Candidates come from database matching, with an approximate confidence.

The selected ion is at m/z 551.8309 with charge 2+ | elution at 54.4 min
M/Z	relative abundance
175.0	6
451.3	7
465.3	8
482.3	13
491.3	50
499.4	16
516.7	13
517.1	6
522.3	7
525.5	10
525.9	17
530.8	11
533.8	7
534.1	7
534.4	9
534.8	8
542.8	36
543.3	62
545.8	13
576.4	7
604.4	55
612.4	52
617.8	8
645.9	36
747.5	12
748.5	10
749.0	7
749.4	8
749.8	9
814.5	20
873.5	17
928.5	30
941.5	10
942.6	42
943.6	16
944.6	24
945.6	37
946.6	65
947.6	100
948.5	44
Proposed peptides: {"[TMTpro]-GELPLNR": "probable, 90%"}
Formula: C42[13C]7H84N12[15N]2O14
Calculated mass: 1101.6467 Da
Error: +0.5 ppm
Intensity explained: 34%
Backbone bonds with an ion: 4 of 6
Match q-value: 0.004
Organism: Streptomyces formicae
Precursor neutral mass: 1101.647 Da
Order taken from the database: G1-E2, P4-L5
Peak assignments: 543.3 is precursor-H2O++, 604.4 is b3, 612.4 is y5, 491.3 is b2, 928.5 is b6, 814.5 is b5, 499.4 is y4, 482.3 is y4-NH3, 576.4 is a3, 175.0 is y1

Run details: Organism(s): Streptomyces formicae. Conditions of this sample: material: whole-cell biomass; medium: SFM agar; time: 5 days growth. Protein digestion was performed with trypsin. Instrument and fragmentation method: Orbitrap Eclipse, CID. Fragment tolerance: 0.5 m/z.